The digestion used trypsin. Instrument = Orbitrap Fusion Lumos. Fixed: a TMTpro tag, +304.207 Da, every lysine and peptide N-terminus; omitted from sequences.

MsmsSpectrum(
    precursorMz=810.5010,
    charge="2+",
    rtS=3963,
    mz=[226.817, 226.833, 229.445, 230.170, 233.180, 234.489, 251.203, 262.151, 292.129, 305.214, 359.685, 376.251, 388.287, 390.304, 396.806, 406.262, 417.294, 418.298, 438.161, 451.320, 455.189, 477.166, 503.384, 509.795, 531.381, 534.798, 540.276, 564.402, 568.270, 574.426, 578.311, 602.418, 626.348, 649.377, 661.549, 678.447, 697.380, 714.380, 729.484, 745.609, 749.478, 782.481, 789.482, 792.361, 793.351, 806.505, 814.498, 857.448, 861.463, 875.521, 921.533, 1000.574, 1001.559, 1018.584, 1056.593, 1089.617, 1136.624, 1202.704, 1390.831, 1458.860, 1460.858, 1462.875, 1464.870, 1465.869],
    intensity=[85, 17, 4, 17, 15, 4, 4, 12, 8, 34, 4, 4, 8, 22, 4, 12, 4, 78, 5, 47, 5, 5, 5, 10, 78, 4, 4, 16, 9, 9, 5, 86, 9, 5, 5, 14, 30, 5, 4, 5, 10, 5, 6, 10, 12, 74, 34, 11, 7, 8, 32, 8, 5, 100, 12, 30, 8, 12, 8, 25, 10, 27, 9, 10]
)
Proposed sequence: LIAPN[Deamidated]GANIK
Confidence: 0.99
Chemical formula: C61[13C]14H128N14[15N]4O20
Explained intensity: 62%
Bond coverage: 9 of 9
Source protein: DNA polymerase III subunit delta' (holB, Q6MP27)
Location: 80-89
Taxon: Bdellovibrio bacteriovorus
Order not shown by the fragments: none
Fragment matches: tag ion (305.214) | a1 (390.304) | b1 (418.298) | y1 (451.320) | int PN[Deamidated]GAN (455.189) | a2 (503.384) | y7++ (509.795) | b2 (531.381) | y2 (564.402) | int PN[Deamidated]GANI (568.270) | a3 (574.426) | b3 (602.418) | y3 (678.447) | y4 (749.478) | y5-NH3 (789.482) | y5 (806.505) | b5 (814.498) | y6 (921.533) | y7-NH3 (1001.559) | y7 (1018.584) | b8 (1056.593) | y8 (1089.617) | y9 (1202.704)